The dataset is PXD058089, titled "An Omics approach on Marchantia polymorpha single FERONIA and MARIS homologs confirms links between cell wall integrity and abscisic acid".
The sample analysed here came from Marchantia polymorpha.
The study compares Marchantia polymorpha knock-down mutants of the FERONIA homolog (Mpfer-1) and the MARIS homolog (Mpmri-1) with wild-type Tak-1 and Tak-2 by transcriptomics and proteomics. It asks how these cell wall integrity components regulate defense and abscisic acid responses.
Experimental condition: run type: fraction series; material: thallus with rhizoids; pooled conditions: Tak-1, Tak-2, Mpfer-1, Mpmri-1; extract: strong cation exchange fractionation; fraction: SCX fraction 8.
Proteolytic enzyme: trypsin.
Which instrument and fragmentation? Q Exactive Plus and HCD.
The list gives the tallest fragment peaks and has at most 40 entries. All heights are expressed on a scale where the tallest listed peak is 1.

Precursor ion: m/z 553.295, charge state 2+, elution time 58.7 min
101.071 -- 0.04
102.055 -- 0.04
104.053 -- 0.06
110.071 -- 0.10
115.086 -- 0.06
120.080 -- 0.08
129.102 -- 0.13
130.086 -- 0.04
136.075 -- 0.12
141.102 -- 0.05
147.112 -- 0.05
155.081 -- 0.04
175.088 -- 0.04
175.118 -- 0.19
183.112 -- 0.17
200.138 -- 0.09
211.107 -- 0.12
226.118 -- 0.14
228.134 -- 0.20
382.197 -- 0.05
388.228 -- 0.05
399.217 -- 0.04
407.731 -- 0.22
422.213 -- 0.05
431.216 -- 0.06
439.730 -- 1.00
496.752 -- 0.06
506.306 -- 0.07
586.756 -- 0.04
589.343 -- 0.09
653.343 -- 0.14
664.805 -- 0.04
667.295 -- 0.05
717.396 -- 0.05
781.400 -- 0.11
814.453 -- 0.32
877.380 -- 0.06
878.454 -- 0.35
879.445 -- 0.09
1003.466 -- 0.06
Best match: LNPQM(+15.99)AFIR 99%
Mods: oxidation on M5 | Formula: C49H80N14O13S | Share of listed intensity explained: 70% | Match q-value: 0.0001 | Observed mass: 1104.575 Da | Order not fixed by the main ion series: A6-I8
Peak identities:
- 101.071: imm(Q)
- 104.053: imm(M)
- 120.080: imm(F)
- 175.118: y1+
- 200.138: a2+
- 211.107: b2-NH3+
- 226.118: internal PQ
- 228.134: b2+
- 407.731: y7-CH4SO++
- 431.216: y7-NH3++
- 439.730: y7++
- 496.752: y8++
- 506.306: y4+
- 589.343: y5-CH4SO+
- 653.343: y5+
- 781.400: y6+
- 814.453: y7-CH4SO+
- 878.454: y7+